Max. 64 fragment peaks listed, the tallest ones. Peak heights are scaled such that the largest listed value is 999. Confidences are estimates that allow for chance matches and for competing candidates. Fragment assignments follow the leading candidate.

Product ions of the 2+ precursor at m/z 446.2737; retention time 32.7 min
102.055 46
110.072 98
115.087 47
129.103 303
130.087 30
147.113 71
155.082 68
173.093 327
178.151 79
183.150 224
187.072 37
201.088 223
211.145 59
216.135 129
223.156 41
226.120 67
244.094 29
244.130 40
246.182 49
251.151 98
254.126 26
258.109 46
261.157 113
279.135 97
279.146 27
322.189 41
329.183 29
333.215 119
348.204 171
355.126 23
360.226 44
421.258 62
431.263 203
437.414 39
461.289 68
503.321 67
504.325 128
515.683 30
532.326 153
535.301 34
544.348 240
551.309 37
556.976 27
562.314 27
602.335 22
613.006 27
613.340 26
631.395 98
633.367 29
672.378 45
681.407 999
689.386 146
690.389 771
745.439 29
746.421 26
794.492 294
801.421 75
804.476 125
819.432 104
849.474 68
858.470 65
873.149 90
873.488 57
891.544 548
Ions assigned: y1+ +K at 147.113, y2+ +N at 261.157, y3+ +V at 360.226, y4+ +A at 431.263, y4++ at 216.135, y5+ +I at 544.348, y6+ +H at 681.407, y7+ +L at 794.492, b2+ +PL at 211.145, b3+ +H at 348.204, b4+ +I at 461.289, b5+ +A at 532.326, b6+ +V at 631.395, b7+ +N at 745.439, y1-H2O+ at 129.103, y1-NH3+ at 130.087, y2-NH3+ at 244.130, a2+ at 183.150, parent+ at 891.544, int(LH-CO) at 223.156, int(LH) at 251.151, int(HIA) at 322.189, int(HIAV) at 421.258, immonium H at 110.072
Suggested sequence: PLHIAVNK
How sure: near certain, 99%
Elemental formula: C41H70N12O10
Theoretical neutral mass: 890.5338 Da
Error: -1.1 ppm
Backbone bonds with an ion: 7 of 7
Protein match: E3 ubiquitin-protein ligase MIB1 (MIB1, Q86YT6)
Location: 533-540
Species: Homo sapiens
Probable co-eluting peptide: AEGEGISKV/2 at m/z 445.24, with b2+ at 201.088, y2+ at 246.182, b3+ at 258.109, y3+ at 333.215, y5+ at 503.321, y7+ at 689.386

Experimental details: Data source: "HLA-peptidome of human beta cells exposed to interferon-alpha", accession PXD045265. The sample was sourced from Homo sapiens. Sample details: strain: ECN90 beta-cell line; material: pancreatic beta cells; treatment: interferon-alpha; fraction: even HPLC fractions pool. The peptides under study were measured in the absence of a protease digestion step. Instrument used: Q Exactive HF.